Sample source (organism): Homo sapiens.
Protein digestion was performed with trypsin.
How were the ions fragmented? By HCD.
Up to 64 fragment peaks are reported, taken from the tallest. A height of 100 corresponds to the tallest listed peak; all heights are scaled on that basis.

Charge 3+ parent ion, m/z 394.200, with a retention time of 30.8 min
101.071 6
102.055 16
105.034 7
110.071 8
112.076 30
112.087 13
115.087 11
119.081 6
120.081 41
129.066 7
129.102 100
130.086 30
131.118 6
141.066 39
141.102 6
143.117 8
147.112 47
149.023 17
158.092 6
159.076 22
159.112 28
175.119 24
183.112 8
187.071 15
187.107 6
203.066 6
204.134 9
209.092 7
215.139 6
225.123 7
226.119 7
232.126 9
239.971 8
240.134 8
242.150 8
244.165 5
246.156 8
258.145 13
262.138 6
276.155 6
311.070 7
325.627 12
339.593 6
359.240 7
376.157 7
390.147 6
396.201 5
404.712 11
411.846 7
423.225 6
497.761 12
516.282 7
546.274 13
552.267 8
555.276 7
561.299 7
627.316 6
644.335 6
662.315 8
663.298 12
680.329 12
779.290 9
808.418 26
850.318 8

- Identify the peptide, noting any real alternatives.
  AN[+0.9840]SVKQEFEK
Certainty: 99%

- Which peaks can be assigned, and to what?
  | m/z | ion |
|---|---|
| 101.071 | imm Q |
| 102.055 | imm E |
| 120.081 | imm F |
| 129.102 | y1-H2O |
| 130.086 | y1-NH3 |
| 147.112 | y1 |
| 159.076 | a2 |
| 187.071 | b2 |
| 258.145 | y2-H2O |
| 276.155 | y2 |
| 396.201 | y6-NH3++ |
| 404.712 | y6++ |
| 423.225 | y3 |
| 497.761 | y8++ |
| 546.274 | y9-H2O++ |
| 552.267 | y4 |
| 555.276 | y9++ |
| 662.315 | y5-H2O |
| 663.298 | y5-NH3 |
| 680.329 | y5 |
| 808.418 | y6 |